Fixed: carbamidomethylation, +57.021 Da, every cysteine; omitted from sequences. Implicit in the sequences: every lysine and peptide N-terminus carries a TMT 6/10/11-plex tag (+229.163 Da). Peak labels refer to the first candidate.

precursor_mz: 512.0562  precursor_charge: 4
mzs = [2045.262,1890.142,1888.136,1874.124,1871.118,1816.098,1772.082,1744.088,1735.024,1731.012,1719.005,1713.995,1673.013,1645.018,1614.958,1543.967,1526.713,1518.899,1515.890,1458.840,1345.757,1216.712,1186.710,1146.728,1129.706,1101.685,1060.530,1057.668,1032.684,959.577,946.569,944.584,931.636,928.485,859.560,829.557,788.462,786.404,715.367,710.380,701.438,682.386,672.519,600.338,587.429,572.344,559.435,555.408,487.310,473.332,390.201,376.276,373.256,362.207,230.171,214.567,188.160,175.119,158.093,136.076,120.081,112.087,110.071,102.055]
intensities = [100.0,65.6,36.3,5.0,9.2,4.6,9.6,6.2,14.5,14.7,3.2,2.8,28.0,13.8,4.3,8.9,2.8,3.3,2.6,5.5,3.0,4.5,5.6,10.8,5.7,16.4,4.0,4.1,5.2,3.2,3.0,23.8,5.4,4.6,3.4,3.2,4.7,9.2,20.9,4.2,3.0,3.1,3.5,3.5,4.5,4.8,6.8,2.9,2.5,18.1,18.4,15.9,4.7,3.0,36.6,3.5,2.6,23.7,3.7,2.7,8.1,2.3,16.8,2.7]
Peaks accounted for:
- y1 +K, 376.276
- y2 +P, 473.332
- y4 +TK, 931.636
- y5 +T, 1032.684
- y6 +N, 1146.728
- b1 +C, 390.201
- b3 +PL, 600.338
- b4 +D, 715.367
- b5 +A, 786.404
- y6-NH3, 1129.706
- a1, 362.207
- a3, 572.344
- tag ion, 230.171
First choice: CPLDALNTTKPK - 0.99
Chemical formula: C82[13C]12H160N19[15N]3O25S
Calculated monoisotopic mass: 2044.1959 Da
Error: -0.1 ppm
Explained intensity: 23%
Bond coverage: 9 of 11
From protein: 5'-AMP-activated protein kinase catalytic subunit alpha-2 (PRKAA2, P54646)
Organism: Homo sapiens
Precursor neutral mass: 2044.196 Da
Order not fixed by the main ion series: P2-L3, T9-K10

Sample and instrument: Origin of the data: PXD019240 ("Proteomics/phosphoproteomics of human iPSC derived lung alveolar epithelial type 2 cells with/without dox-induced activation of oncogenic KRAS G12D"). Species sampled: Homo sapiens. Conditions of this sample: strain: iPSC line with NKX2-1 GFP and SFTPC tdTomato reporters; material: iPSC-derived alveolar epithelial type 2 cells; genotype: doxycycline-inducible KRAS G12D in AAVS1; extract: whole proteome; tmt mix: doxycycline vs vehicle. The peptides result from digestion with trypsin. Instrument: Q Exactive HF-X. The software merged each recognised isotope cluster into one peak at charge 1.